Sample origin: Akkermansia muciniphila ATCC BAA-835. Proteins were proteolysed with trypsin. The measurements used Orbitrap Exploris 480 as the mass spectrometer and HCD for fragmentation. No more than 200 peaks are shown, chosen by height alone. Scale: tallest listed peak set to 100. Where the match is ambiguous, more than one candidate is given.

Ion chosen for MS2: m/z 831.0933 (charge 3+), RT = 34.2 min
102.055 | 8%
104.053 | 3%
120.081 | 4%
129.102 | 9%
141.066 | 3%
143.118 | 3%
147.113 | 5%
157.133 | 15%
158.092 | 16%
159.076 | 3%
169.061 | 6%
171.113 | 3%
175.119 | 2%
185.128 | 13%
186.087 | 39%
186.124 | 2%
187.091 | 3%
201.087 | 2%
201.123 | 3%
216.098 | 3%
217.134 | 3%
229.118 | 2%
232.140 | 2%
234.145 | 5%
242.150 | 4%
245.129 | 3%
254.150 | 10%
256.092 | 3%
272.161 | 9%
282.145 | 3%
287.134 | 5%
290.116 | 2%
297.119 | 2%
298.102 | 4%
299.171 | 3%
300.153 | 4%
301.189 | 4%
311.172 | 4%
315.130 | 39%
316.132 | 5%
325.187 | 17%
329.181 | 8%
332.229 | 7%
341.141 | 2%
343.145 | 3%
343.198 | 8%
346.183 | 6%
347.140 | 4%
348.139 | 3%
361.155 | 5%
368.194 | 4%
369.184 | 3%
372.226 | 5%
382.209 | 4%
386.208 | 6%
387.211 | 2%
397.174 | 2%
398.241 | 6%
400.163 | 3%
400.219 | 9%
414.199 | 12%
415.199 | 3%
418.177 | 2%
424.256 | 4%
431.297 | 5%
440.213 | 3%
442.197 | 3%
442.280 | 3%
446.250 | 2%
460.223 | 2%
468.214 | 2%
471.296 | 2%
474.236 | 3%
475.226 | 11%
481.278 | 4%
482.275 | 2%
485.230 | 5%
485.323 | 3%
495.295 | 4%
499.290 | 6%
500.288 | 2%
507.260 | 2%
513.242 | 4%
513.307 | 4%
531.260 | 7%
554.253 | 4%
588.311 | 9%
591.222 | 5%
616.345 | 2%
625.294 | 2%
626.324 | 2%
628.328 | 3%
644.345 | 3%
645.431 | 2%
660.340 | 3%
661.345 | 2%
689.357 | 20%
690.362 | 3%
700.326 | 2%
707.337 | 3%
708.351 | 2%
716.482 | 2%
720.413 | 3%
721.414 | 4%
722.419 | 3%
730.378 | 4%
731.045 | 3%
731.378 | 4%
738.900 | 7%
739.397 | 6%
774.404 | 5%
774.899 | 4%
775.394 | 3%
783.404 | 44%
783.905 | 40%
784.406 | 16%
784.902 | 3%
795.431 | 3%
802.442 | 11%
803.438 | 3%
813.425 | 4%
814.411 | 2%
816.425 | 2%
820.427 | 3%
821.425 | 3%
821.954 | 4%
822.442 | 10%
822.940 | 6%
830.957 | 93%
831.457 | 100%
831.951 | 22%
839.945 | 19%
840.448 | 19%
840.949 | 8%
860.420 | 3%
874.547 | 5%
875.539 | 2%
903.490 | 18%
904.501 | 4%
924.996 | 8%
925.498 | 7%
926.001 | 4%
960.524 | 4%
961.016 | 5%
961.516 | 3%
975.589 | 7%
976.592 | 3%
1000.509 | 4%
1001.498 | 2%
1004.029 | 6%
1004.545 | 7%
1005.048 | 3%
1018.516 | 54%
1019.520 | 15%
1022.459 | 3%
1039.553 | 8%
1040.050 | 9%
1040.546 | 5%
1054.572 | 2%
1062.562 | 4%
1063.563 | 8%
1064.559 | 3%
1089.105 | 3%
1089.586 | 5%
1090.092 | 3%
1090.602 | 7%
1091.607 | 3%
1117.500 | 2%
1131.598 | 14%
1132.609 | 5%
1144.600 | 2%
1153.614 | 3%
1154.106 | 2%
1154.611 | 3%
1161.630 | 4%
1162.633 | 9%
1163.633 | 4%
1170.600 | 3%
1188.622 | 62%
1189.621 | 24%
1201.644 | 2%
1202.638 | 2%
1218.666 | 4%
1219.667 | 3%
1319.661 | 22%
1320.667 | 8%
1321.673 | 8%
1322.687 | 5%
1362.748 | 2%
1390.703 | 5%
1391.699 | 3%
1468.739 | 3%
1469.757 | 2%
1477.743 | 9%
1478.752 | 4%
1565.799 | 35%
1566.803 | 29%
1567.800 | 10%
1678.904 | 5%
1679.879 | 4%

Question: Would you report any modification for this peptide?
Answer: None.

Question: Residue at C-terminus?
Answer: That is lysine (K).

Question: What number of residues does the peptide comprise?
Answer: The peptide is 25 residues long.

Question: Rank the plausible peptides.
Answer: NAEVASAGILPFCQDTGTATIVGKK (90%)

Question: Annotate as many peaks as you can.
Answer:
- 102.055: imm. E
- 120.081: imm. F
- 129.102: y1-H2O
- 147.113: y1
- 158.092: a2
- 169.061: b2-NH3
- 186.087: b2
- 187.091: b2+i
- 216.098: int. SAG
- 242.150: int. AGI
- 282.145: int. AEV-H2O
- 287.134: a3
- 297.119: b3-H2O
- 298.102: b3-NH3
- 300.153: int. AEV
- 315.130: b3
- 316.132: b3+i
- 329.181: int. VASA
- 332.229: y3
- 348.139: int. PFC
- 397.174: b4-NH3
- 414.199: b4
- 415.199: b4+i
- 431.297: y4
- 468.214: b5-NH3
- 471.296: int. ILPF
- 485.230: b5
- 554.253: b6-H2O
- 591.222: int. PFCQD
- 625.294: b7-H2O
- 645.431: y6
- 700.326: b8
- 774.404: y15-H2O^2
- 774.899: y15-H2O^2+i
- 775.394: y15-H2O^2+2i
- 783.404: y15^2
- 783.905: y15^2+i
- 784.406: y15^2+2i
- 784.902: y15^2+3i
- 839.945: y16^2
- 840.448: y16^2+i
- 840.949: y16^2+2i
- 874.547: y9
- 924.996: y18^2
- 925.498: y18^2+i
- 926.001: y18^2+2i
- 960.524: y19^2
- 975.589: y10
- 976.592: y10+i
- 1004.029: y20^2
- 1039.553: y21^2
- 1040.050: y21^2+i
- 1040.546: y21^2+2i
- 1090.602: y11
- 1091.607: y11+i
- 1144.600: y23-H2O^2
- 1153.614: y23^2
- 1154.106: y23^2+i
- 1154.611: y23^2+2i
- 1170.600: b12
- 1201.644: y12-NH3
- 1202.638: y12-NH3+i
- 1218.666: y12
- 1219.667: y12+i
- 1321.673: y13
- 1322.687: y13+i
- 1468.739: y14
- 1565.799: y15
- 1566.803: y15+i
- 1567.800: y15+2i
- 1678.904: y16
Probably mixed in: AINSLVNKLAECGLSK [z=2] - b2 185.128, y2 234.145, b3 299.171, b5 499.290, y5 507.260, y7 707.337, y8 820.427, y10 1062.562, y11 1161.630